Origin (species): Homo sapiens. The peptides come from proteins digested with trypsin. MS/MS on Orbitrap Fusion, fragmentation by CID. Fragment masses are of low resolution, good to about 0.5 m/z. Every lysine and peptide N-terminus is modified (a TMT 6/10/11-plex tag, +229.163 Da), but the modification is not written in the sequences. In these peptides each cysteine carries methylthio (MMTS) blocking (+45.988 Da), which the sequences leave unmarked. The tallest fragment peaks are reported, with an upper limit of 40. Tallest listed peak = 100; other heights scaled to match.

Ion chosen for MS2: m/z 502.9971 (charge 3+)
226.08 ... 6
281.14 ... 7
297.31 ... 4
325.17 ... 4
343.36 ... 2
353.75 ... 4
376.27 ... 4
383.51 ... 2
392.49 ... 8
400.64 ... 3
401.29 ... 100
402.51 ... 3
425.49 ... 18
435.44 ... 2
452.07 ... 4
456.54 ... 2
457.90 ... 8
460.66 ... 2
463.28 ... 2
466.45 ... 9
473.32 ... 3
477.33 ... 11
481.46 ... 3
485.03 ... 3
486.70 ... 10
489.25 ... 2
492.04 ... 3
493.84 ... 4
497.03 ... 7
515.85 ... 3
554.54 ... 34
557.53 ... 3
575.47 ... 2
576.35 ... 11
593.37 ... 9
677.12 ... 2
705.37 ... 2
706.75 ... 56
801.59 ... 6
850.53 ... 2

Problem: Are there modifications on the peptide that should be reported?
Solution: Nope.

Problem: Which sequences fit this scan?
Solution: ILHIPQVTK
Probability correct: 99%

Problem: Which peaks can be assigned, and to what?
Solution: b3²⁺ at 297.31, b4²⁺ at 353.75, y1 at 376.27, y5²⁺ at 401.29, b6²⁺ at 466.45, y2 at 477.33, b7²⁺ at 515.85, y3 at 576.35, b3 at 593.37, y5 at 801.59